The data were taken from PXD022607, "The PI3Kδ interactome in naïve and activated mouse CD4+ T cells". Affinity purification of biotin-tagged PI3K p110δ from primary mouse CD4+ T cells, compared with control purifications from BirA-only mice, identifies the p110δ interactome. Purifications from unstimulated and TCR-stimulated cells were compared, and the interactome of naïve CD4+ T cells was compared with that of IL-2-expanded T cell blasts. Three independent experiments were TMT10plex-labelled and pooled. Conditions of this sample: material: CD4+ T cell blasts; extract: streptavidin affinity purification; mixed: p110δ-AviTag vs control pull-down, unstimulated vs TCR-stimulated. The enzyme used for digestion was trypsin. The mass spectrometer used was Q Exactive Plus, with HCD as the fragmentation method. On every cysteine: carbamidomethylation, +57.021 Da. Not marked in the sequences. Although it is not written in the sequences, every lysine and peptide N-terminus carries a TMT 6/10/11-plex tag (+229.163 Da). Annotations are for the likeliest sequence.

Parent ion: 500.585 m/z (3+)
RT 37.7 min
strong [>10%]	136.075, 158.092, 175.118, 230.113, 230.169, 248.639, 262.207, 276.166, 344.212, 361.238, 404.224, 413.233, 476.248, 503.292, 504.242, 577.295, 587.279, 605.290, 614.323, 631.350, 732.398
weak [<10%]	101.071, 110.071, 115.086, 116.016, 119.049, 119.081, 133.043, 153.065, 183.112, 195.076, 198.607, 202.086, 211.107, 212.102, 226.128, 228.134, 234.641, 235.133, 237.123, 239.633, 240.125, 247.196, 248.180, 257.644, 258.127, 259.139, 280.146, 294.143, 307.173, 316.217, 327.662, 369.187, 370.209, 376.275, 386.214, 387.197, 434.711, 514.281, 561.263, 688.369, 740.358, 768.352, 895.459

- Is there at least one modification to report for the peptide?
  No modifications to list.

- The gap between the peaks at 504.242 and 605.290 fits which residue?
  Measured gap 101.048 versus residue mass 101.048: a match to threonine (T).

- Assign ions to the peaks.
  101.071 (imm(Q)), 133.043 (imm(C(cam))), 136.075 (imm(Y)), 158.092 (y1-NH3), 175.118 (y1), 212.102 (internal TQ-H2O), 228.134 (internal QV), 230.113 (internal TQ), 230.169 (tag ion), 259.139 (y2-NH3), 276.166 (y2), 307.173 (y5-H2O^2), 316.217 (a1), 344.212 (b1), 386.214 (y3-H2O), 387.197 (y3-NH3), 404.224 (y3), 476.248 (a2), 503.292 (y4), 504.242 (b2), 577.295 (a3), 587.279 (b3-H2O), 605.290 (b3), 614.323 (y5-NH3), 631.350 (y5), 732.398 (y6), 740.358 (a4), 768.352 (b4), 895.459 (y7)

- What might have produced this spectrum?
  NCTYTQVQTR
Confidence: high, 99%